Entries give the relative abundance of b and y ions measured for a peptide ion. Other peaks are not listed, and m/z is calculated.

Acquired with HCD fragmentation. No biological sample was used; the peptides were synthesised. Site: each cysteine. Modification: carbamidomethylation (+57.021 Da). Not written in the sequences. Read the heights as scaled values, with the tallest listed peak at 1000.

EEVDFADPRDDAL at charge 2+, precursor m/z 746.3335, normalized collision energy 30
132.102, 30 [y1]
203.139, 20 [y2]
259.092, 270 [b2]
358.161, 30 [b3]
473.188, 20 [b4]
510.243, 10 [y9^2+]
620.256, 10 [b5]
686.347, 1000 [y6]
801.374, 60 [y7]
872.411, 100 [y8]
1019.479, 90 [y9]
1134.506, 160 [y10]
1233.575, 60 [y11]

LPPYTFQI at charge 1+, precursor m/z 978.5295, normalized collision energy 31
211.144, 260 [b2]
308.197, 130 [b3]
471.260, 80 [b4]
572.308, 100 [b5]
719.376, 150 [b6]
768.393, 150 [y6]
847.435, 210 [b7]
865.445, 1000 [y7]

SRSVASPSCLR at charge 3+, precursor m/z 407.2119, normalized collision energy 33
175.119, 240 [y1]
244.140, 80 [b2]
268.136, 70 [y4^2+]
288.203, 100 [y2]
294.659, 30 [b6^2+]
316.663, 420 [y5^2+]
331.172, 160 [b3]
343.185, 10 [b7^2+]
360.179, 20 [y6^2+]
430.241, 460 [b4]
448.234, 310 [y3]
501.278, 680 [b5]
535.266, 1000 [y4]
588.310, 380 [b6]
632.318, 760 [y5]
719.350, 80 [y6]
790.388, 10 [y7]

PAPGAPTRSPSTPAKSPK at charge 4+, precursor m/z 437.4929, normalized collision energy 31
147.113, 370 [y1]
169.097, 700 [b2]
230.150, 20 [y4^2+]
244.166, 500 [y2]
314.195, 490 [y6^2+]
323.171, 70 [b4]
331.198, 290 [y3]
364.719, 30 [y7^2+]
394.208, 80 [b5]
408.235, 10 [y8^2+]
418.225, 70 [b9^2+]
451.921, 110 [y13^3+]
456.761, 20 [y9^2+]
459.293, 110 [y4]
475.600, 30 [y14^3+]
494.607, 30 [y15^3+]
500.277, 30 [y10^2+]
510.267, 60 [b11^2+]
526.958, 1000 [y16^3+]
530.330, 170 [y5]
550.637, 30 [y17^3+]
560.791, 70 [b12^2+]
627.382, 420 [y6]
628.852, 30 [y12^2+]
677.378, 580 [y13^2+]
712.896, 150 [y14^2+]
728.430, 20 [y7]
741.407, 550 [y15^2+]
815.462, 20 [y8]
912.515, 10 [y9]
1120.575, 10 [b12]

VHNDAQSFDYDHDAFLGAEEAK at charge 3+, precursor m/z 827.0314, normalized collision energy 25
147.113, 67 [y1]
218.150, 200 [y2]
237.135, 800 [b2]
351.178, 67 [b3]
466.204, 67 [b4]
594.288, 133 [y11^2+]
604.294, 133 [y6]
717.378, 67 [y7]
733.333, 133 [y13^2+]
772.805, 133 [b13^2+]
808.324, 133 [b14^2+]
864.446, 67 [y8]
907.897, 133 [y16^2+]
935.483, 133 [y9]
1002.430, 67 [b18^2+]
1007.445, 200 [y18^2+]
1050.510, 133 [y10]
1064.958, 200 [y19^2+]
1121.980, 1000 [y20^2+]
1131.472, 133 [b20^2+]